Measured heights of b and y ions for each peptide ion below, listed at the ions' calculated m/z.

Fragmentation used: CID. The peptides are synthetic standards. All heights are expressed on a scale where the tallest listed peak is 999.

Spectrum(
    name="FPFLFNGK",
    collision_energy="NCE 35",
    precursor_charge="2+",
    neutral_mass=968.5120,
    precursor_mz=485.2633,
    ms2=[(147.113, 2, "y1"), (204.134, 8, "y2"), (233.126, 37, "y4 2+"), (245.128, 151, "b2"), (289.668, 1, "y5 2+"), (318.177, 21, "y3"), (363.203, 87, "y6 2+"), (392.197, 54, "b3"), (411.729, 999, "y7 2+"), (465.246, 194, "y4"), (505.281, 42, "b4"), (578.330, 192, "y5"), (652.349, 13, "b5"), (725.398, 533, "y6"), (766.392, 5, "b6"), (822.451, 112, "y7"), (823.414, 57, "b7")]
)

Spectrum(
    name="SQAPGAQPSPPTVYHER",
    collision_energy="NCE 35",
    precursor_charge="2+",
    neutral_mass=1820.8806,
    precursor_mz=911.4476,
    ms2=[(287.135, 7, "b3"), (304.162, 10, "y2"), (384.188, 2, "b4"), (441.209, 40, "b5"), (441.220, 40, "y3"), (499.756, 6, "y8 2+"), (512.246, 21, "b6"), (543.272, 4, "y9 2+"), (591.799, 8, "y10 2+"), (604.284, 95, "y4"), (640.305, 86, "b7"), (655.828, 4, "y11 2+"), (691.347, 7, "y12 2+"), (703.352, 19, "y5"), (719.857, 8, "y13 2+"), (737.358, 6, "b8"), (759.870, 67, "b15 2+"), (768.384, 999, "y14 2+"), (803.902, 310, "y15 2+"), (804.400, 310, "y6"), (824.390, 55, "b9"), (824.392, 55, "b16 2+"), (901.453, 43, "y7"), (921.442, 1, "b10"), (998.505, 268, "y8"), (1018.495, 2, "b11"), (1085.537, 33, "y9"), (1119.543, 8, "b12"), (1182.590, 779, "y10"), (1218.611, 30, "b13"), (1310.649, 78, "y11"), (1381.675, 35, "b14"), (1381.686, 35, "y12"), (1438.707, 12, "y13"), (1518.734, 20, "b15"), (1535.760, 45, "y14"), (1606.797, 5, "y15"), (1647.776, 23, "b16")]
)

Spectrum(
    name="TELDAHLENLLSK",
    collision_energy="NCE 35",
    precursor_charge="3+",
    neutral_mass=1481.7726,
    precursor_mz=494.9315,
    ms2=[(147.113, 2, "y1"), (174.118, 1, "y3 2+"), (231.098, 205, "b2"), (234.145, 13, "y2"), (334.156, 11, "b6 2+"), (344.182, 11, "b3"), (347.229, 8, "y3"), (352.203, 1, "y6 2+"), (390.698, 8, "b7 2+"), (408.745, 8, "y7 2+"), (455.219, 11, "b8 2+"), (459.209, 44, "b4"), (460.313, 19, "y4"), (477.274, 56, "y8 2+"), (512.793, 162, "y9 2+"), (530.246, 2, "b5"), (568.783, 7, "b10 2+"), (570.306, 158, "y10 2+"), (574.356, 14, "y5"), (626.848, 999, "y11 2+"), (667.305, 4, "b6"), (668.841, 5, "b12 2+"), (691.370, 153, "y12 2+"), (703.398, 20, "y6"), (780.389, 2, "b7"), (816.483, 28, "y7"), (909.431, 1, "b8"), (953.541, 2, "y8"), (1023.474, 1, "b9"), (1024.579, 2, "y9"), (1136.558, 1, "b10")]
)

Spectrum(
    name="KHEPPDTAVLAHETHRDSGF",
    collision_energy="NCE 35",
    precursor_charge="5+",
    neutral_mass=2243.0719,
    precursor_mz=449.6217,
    ms2=[(132.406, 1, "b3 3+"), (133.584, 2, "b2 2+"), (166.086, 183, "y1"), (197.108, 7, "b5 3+"), (198.106, 37, "b3 2+"), (223.108, 26, "y2"), (235.450, 18, "b6 3+"), (240.114, 18, "y6 3+"), (246.632, 47, "b4 2+"), (266.161, 63, "b2"), (269.133, 9, "b7 3+"), (273.796, 6, "y7 3+"), (291.138, 15, "y5 2+"), (295.158, 124, "b5 2+"), (310.140, 68, "y3"), (316.811, 8, "y8 3+"), (325.835, 11, "b9 3+"), (352.672, 220, "b6 2+"), (359.667, 54, "y6 2+"), (362.497, 121, "y9 3+"), (363.529, 64, "b10 3+"), (386.176, 183, "y10 3+"), (387.208, 44, "b11 3+"), (395.204, 268, "b3"), (403.196, 127, "b7 2+"), (423.871, 290, "y11 3+"), (425.167, 85, "y4"), (432.895, 154, "b12 3+"), (480.572, 152, "y13 3+"), (488.248, 236, "b9 2+"), (492.257, 52, "b4"), (509.591, 101, "b14 3+"), (514.255, 438, "y14 3+"), (543.242, 528, "y9 2+"), (544.790, 215, "b10 2+"), (555.278, 21, "b15 3+"), (578.760, 583, "y10 2+"), (581.268, 118, "y5"), (584.948, 258, "y16 3+"), (589.309, 41, "b5"), (607.311, 39, "b16 3+"), (635.302, 999, "y11 2+"), (645.654, 29, "b17 3+"), (660.313, 21, "y18 3+"), (674.664, 11, "b18 3+"), (684.836, 471, "y12 2+"), (704.336, 34, "b6"), (706.000, 6, "y19 3+"), (713.360, 13, "b13 2+"), (718.327, 22, "y6"), (720.355, 207, "y13 2+"), (770.879, 52, "y14 2+"), (805.384, 10, "b7"), (819.374, 61, "y7"), (828.392, 29, "y15 2+"), (832.413, 2, "b15 2+"), (876.421, 31, "b8"), (910.464, 1, "b16 2+"), (925.445, 2, "y17 2+"), (948.417, 30, "y8"), (967.977, 1, "b17 2+"), (975.489, 6, "b9"), (1085.476, 1, "y9"), (1088.573, 1, "b10"), (1156.513, 1, "y10"), (1159.611, 1, "b11"), (1269.597, 1, "y11")]
)

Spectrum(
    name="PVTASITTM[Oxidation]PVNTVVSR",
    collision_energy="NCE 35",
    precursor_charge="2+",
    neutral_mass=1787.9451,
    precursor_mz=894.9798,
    ms2=[(262.151, 16, "y2"), (298.176, 22, "b3"), (361.219, 72, "y3"), (369.213, 41, "b4"), (436.253, 3, "y8 2+"), (456.245, 52, "b5"), (460.288, 36, "y4"), (560.295, 6, "y10 2+"), (561.336, 52, "y5"), (569.329, 58, "b6"), (610.819, 5, "y11 2+"), (667.361, 6, "y12 2+"), (670.377, 58, "b7"), (675.378, 116, "y6"), (746.395, 7, "y14 2+"), (771.425, 36, "b8"), (774.447, 14, "y7"), (796.919, 56, "y15 2+"), (846.453, 10, "y16 2+"), (871.500, 999, "y8"), (918.460, 101, "b9"), (1015.513, 6, "b10"), (1018.535, 252, "y9"), (1114.581, 44, "b11"), (1119.583, 261, "y10"), (1220.630, 495, "y11"), (1228.624, 22, "b12"), (1329.672, 13, "b13"), (1333.714, 93, "y12"), (1420.746, 98, "y13"), (1428.740, 35, "b14"), (1491.784, 25, "y14"), (1527.809, 34, "b15"), (1592.831, 12, "y15"), (1614.841, 9, "b16")]
)

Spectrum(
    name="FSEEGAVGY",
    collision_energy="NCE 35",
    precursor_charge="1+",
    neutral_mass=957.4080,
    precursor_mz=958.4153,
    ms2=[(338.171, 11, "y3"), (364.150, 20, "b3"), (409.208, 10, "y4"), (466.230, 43, "y5"), (493.193, 57, "b4"), (550.214, 32, "b5"), (595.272, 65, "y6"), (621.251, 286, "b6"), (720.320, 999, "b7"), (724.315, 52, "y7"), (777.341, 310, "b8"), (811.347, 7, "y8")]
)

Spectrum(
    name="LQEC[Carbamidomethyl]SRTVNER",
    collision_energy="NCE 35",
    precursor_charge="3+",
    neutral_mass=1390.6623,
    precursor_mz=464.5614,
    ms2=[(175.119, 19, "y1"), (242.150, 174, "b2"), (259.140, 3, "y4 2+"), (304.162, 14, "y2"), (309.664, 10, "y5 2+"), (371.193, 47, "b3"), (387.682, 60, "b6 2+"), (387.714, 60, "y6 2+"), (418.204, 46, "y3"), (431.230, 99, "y7 2+"), (438.206, 33, "b7 2+"), (487.740, 18, "b8 2+"), (511.246, 206, "y8 2+"), (517.273, 20, "y4"), (531.223, 35, "b4"), (575.767, 999, "y9 2+"), (609.283, 24, "b10 2+"), (618.255, 63, "b5"), (618.321, 63, "y5"), (639.796, 373, "y10 2+"), (875.404, 3, "b7"), (974.472, 2, "b8")]
)

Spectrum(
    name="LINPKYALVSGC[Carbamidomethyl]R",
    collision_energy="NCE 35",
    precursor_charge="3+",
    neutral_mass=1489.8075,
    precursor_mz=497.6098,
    ms2=[(168.078, 1, "y2 2+"), (175.119, 8, "y1"), (227.175, 122, "b2"), (240.105, 76, "y4 2+"), (283.687, 2, "b5 2+"), (289.639, 147, "y5 2+"), (335.150, 28, "y2"), (341.218, 107, "b3"), (346.181, 23, "y6 2+"), (365.218, 3, "b6 2+"), (381.700, 6, "y7 2+"), (392.171, 311, "y3"), (400.737, 30, "b7 2+"), (438.271, 7, "b4"), (457.279, 163, "b8 2+"), (463.232, 14, "y8 2+"), (479.203, 999, "y4"), (506.813, 227, "b9 2+"), (527.279, 24, "y9 2+"), (550.329, 220, "b10 2+"), (566.366, 16, "b5"), (575.805, 200, "y10 2+"), (578.271, 191, "y5"), (632.827, 934, "y11 2+"), (658.855, 4, "b12 2+"), (689.369, 29, "y12 2+"), (691.356, 16, "y6"), (729.429, 4, "b6"), (762.393, 2, "y7"), (800.466, 80, "b7"), (913.551, 245, "b8"), (925.456, 1, "y8"), (1012.619, 44, "b9"), (1053.551, 1, "y9"), (1099.651, 1, "b10")]
)